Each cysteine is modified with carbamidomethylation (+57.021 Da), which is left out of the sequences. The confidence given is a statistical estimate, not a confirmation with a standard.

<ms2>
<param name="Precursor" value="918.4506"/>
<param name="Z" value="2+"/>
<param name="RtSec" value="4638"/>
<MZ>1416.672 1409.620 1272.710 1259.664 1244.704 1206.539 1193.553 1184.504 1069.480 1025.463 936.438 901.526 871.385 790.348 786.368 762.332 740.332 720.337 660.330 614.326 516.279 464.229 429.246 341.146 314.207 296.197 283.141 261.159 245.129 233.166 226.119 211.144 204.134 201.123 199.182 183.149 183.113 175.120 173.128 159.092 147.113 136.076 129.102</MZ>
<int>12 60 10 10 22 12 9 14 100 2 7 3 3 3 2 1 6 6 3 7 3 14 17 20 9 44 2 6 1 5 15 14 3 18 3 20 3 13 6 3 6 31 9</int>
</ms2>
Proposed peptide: LSIIPQDPTMFEGTMR [0.90]
Molecular formula: C80H130N20O25S2
Calculated mass: 1834.8957 Da
Order not fixed by the main ion series: L1-S2, P5-Q6, P8-T9, F11-E12, G13-M15
Interpreted peaks:
ion	m/z
y1	175.120
y4	464.229
y6	740.332
y7	871.385
y9	1069.480
y10	1184.504
y12	1409.620
b2	201.123
b3	314.207
b2-H2O	183.113
b3-H2O	296.197
a2	173.128
internal-IP-CO	183.149
internal-IP	211.144
internal-PQ	226.119
internal-PQD	341.146

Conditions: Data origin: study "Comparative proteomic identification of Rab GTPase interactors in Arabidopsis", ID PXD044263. Source organism: Arabidopsis thaliana. The sample: strain: Col-0; material: roots; treatment: naphthyl acetic acid; dose: 5 µM; time: 3 days after treatment (17 days growth); medium: 0.3x Murashige and Skoog, 1% sucrose, liquid; extract: anti-GFP co-immunoprecipitation of crosslinked microsomes. Enzymatic digestion was performed using trypsin. What were the spectra measured on? Q Exactive.